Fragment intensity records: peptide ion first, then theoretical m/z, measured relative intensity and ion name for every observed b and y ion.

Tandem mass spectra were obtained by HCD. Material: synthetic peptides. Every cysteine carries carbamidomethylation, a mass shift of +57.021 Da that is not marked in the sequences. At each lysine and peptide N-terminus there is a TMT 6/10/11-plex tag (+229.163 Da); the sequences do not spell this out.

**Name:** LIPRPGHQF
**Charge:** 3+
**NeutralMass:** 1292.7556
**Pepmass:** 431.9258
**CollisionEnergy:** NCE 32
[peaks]
* 166.086   14 <y1>
* 294.145   2 <y2>
* 343.254   18 <b1>
* 355.250   12 <b4++>
* 432.287   46 <b6++>
* 456.338   23 <b2>
* 500.816   100 <b7++>
* 564.846   9 <b8++>
* 585.278   2 <y5>
* 709.492   1 <b4>
* 838.432   4 <y7>
* 863.566   6 <b6>

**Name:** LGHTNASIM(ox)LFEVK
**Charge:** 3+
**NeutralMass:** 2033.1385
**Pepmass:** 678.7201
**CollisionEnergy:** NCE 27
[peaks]
* 376.276   44 <y1>
* 412.235   22 <b6++>
* 455.751   22 <b7++>
* 475.344   33 <y2>
* 512.293   11 <b8++>
* 585.811   100 <b9++>
* 604.387   33 <y3>
* 642.353   44 <b10++>
* 751.455   33 <y4>
* 780.408   11 <b12++>
* 864.539   11 <y5>

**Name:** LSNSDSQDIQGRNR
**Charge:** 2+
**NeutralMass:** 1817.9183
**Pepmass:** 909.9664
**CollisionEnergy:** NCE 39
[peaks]
* 175.119   28 <y1>
* 289.162   15 <y2>
* 343.254   42 <b1>
* 430.286   16 <b2>
* 502.284   6 <y4>
* 537.276   20 <y9++>
* 544.329   17 <b3>
* 630.343   4 <y5>
* 631.361   9 <b4>
* 638.305   3 <y11++>
* 738.843   3 <y13++>
* 743.427   45 <y6>
* 746.388   100 <b5>
* 765.889   7 <b12++>
* 822.911   24 <b13++>
* 833.420   10 <b6>
* 858.454   4 <y7>
* 961.479   9 <b7>
* 1073.545   34 <y9>
* 1076.506   63 <b8>
* 1189.590   6 <b9>
* 1317.648   3 <b10>
* 1644.814   7 <b13>

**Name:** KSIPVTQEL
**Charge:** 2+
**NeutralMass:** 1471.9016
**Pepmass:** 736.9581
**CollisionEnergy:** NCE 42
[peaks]
* 132.102   31 <y1>
* 261.145   5 <y2>
* 442.802   45 <b4++>
* 490.251   2 <y4>
* 492.336   88 <b5++>
* 542.860   36 <b6++>
* 587.428   64 <b1>
* 606.889   17 <b7++>
* 671.411   2 <b8++>
* 674.460   100 <b2>
* 686.372   2 <y6>
* 787.544   76 <b3>
* 884.597   7 <b4>
* 983.665   17 <b5>
* 1084.713   5 <b6>

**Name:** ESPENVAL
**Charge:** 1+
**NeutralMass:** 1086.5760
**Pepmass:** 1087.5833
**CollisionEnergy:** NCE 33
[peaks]
* 359.213   47 <b1>
* 416.250   2 <y4>
* 446.245   75 <b2>
* 543.298   3 <b3>
* 642.346   8 <y6>
* 672.340   38 <b4>
* 729.378   5 <y7>
* 786.383   100 <b5>
* 885.452   76 <b6>
* 956.489   44 <b7>

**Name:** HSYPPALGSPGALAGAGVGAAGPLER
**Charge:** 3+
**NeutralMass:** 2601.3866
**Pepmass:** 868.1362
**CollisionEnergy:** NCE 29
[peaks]
* 175.119   31 <y1>
* 309.166   5 <b3++>
* 357.692   15 <b4++>
* 367.229   12 <b1>
* 406.219   5 <b5++>
* 441.737   22 <b6++>
* 454.261   15 <b2>
* 498.279   15 <b7++>
* 514.298   11 <y4>
* 526.790   20 <b8++>
* 570.306   17 <b9++>
* 571.320   30 <y5>
* 617.324   86 <b3>
* 642.357   21 <y6>
* 647.343   34 <b11++>
* 682.862   24 <b12++>
* 713.394   15 <y7>
* 714.377   10 <b4>
* 732.402   18 <y17++>
* 739.404   21 <b13++>
* 770.416   71 <y8>
* 774.922   12 <b14++>
* 775.918   3 <y18++>
* 803.433   10 <b15++>
* 838.952   5 <b16++>
* 869.484   22 <y9>
* 882.467   31 <b6>
* 926.505   65 <y10>
* 993.542   7 <y23++>
* 995.551   37 <b7>
* 997.543   28 <y11>
* 1052.573   25 <b8>
* 1054.564   100 <y12>
* 1125.601   74 <y13>
* 1139.605   65 <b9>
* 1238.685   26 <y14>
* 1309.722   6 <y15>
* 1364.716   9 <b12>
* 1366.744   10 <y16>
* 1463.797   30 <y17>
* 1607.850   7 <y19>